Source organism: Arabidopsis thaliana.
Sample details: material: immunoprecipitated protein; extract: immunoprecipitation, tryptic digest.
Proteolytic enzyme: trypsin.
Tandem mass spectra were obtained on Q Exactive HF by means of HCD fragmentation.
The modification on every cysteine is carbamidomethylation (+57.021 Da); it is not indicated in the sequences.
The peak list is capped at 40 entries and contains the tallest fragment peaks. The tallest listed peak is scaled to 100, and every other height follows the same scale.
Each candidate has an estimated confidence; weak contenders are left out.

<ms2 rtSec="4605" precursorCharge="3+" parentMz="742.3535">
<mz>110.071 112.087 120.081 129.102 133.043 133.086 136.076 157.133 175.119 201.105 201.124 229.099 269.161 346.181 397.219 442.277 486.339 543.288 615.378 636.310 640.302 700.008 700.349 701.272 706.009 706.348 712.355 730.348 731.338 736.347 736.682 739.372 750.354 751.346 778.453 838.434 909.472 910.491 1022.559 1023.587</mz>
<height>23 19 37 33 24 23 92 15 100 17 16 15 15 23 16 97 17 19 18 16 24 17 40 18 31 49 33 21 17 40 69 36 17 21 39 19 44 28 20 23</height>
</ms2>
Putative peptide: no peptide assigned
Precursor neutral mass: 2224.039 Da